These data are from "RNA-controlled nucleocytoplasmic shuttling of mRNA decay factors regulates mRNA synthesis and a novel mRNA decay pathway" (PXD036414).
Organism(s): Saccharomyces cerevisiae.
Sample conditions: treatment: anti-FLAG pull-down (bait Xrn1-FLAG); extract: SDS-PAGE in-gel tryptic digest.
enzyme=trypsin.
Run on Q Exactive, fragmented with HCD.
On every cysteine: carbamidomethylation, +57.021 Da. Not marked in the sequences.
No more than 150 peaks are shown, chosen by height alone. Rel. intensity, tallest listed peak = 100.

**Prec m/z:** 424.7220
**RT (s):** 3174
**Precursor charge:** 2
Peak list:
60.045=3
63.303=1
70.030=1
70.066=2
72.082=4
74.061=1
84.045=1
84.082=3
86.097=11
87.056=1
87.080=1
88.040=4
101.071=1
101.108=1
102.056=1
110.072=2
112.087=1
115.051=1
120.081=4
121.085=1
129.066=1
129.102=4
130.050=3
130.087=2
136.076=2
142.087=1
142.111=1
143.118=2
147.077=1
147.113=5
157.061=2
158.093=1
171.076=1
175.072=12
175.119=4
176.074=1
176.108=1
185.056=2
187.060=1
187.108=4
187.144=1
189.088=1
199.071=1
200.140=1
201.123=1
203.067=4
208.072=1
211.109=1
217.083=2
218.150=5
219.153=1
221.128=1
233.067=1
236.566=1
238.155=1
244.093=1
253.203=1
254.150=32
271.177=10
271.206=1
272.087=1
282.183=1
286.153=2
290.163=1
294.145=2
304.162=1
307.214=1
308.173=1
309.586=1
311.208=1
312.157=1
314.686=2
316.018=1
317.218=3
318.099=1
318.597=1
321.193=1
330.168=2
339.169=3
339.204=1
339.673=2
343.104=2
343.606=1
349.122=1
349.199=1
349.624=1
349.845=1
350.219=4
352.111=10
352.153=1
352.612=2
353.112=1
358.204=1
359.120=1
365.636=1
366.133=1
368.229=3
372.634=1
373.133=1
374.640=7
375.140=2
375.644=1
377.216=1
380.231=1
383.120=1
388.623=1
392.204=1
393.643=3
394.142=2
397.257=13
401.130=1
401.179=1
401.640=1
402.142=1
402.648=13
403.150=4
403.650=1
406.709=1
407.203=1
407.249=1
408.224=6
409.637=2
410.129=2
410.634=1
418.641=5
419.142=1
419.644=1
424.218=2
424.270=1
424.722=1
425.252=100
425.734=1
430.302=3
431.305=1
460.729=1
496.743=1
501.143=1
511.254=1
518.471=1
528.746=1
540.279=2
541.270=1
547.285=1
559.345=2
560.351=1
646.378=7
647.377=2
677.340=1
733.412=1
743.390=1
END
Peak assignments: 60.045: immonium S, 72.082: immonium V, 84.045: immonium E-H2O, 84.082: immonium K-NH3, 86.097: immonium L/I, 88.040: a1, 101.108: immonium K, 102.056: immonium E, 129.102: y1-H2O, 130.087: y1-NH3, 147.113: y1, 175.072: a2, 176.074: a2 M+1, 185.056: b2-H2O, 200.140: y2-H2O, 201.123: y2-NH3, 203.067: b2, 218.150: y2, 219.153: y2 M+1, 272.087: b3-H2O, 312.157: int. SEL-H2O, 314.686: y6-H2O^2, 317.218: y3, 330.168: int. SEL, 358.204: y7-H2O^2, 401.130: b4-H2O, 424.722: precursor^2, 430.302: y4, 431.305: y4 M+1, 559.345: y5, 560.351: y5 M+1, 646.378: y6, 647.377: y6 M+1, 733.412: y7
Proposed peptide: DSSELVAK
Posterior probability: 99%
PTMs: none
Elemental formula: C35H61N9O15
Calculated monoisotopic mass: 847.4287 Da
Error: +0.9 ppm
Bonds covered: 7 of 7
Protein match: T-complex protein 1 subunit alpha (TCP1, P12612)
Taxon: Saccharomyces cerevisiae
Measured neutral mass: 847.429 Da
Order not fixed by the main ion series: none